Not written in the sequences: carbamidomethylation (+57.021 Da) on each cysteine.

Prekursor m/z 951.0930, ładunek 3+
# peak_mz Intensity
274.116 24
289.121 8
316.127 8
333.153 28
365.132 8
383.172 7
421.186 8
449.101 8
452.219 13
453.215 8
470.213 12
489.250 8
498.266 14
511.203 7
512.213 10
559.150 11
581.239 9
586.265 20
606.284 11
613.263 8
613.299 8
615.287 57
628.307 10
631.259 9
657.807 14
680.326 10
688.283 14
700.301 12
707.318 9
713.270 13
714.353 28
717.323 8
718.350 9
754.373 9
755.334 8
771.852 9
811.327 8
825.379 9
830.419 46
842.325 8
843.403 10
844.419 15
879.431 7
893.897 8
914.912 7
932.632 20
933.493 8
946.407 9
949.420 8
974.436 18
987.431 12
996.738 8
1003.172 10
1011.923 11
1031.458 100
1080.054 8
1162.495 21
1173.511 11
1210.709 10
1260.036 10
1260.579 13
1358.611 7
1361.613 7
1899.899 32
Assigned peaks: b3-NH3 316.127, b3 333.153, y3 452.219, b5 489.250, b6-NH3 586.265, y4 615.287, y11-NH3²⁺ 688.283, b7-NH3 700.301, y5 714.353, b7 717.323, y6-H2O 825.379, b8 830.419, y6 843.403, y7 974.436, y8 1031.458, y9 1162.495, y19-NH3²⁺ 1173.511, y21²⁺ 1260.036, b12 1358.611
Candidate peptides:
1. NAFVGNNIMYSFTTEMGMEVYYNR | very strong, 99%
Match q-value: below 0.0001
Protein: Porin (SAMN05444388_101124, A0A1M5FVJ1)
Position in protein: 191-214
Neutral mass: 2850.257 Da
Stretches of unproven order: N1-F3, V4-G5, M9-F12, T13-E15, Y22-R24

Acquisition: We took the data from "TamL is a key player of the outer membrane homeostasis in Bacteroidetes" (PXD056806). Biological source: Flavobacterium johnsoniae. Experimental condition: medium: CYE medium. The digest was prepared with trypsin. Mass spectrometer used: timsTOF Pro.